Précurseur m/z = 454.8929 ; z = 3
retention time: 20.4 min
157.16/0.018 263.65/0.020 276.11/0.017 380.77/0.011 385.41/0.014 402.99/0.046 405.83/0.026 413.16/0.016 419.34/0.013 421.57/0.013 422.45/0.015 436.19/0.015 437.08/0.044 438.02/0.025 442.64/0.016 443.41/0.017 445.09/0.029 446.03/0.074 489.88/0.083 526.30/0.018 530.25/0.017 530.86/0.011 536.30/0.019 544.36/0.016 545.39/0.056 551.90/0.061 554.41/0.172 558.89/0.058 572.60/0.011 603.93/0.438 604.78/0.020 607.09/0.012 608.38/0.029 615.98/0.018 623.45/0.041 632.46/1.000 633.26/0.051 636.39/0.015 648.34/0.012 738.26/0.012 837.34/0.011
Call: VGVEAHEDIHKE
P(correct): 99%
Alternative assignments: none
Modified residues: none | Formula: C58H91N17O21 | Mass error: -0.5 ppm | Share of listed intensity explained: 70% | Protein: Protein S100 (S100A8, C3S7K5) | Residues: 78-89 | Organism: Sus scrofa | Precursor neutral mass: 1361.657 Da
Fragment assignments:
632.46	y11++
603.93	y10++
554.41	y9++
489.88	y8++
545.39	y9-H2O++
402.99	y10+++
608.38	b11++

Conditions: Protein cleavage by trypsin. Fragmentation by CID; spectra measured on LTQ Orbitrap Velos. Expect fragment mass errors of up to 0.5 m/z.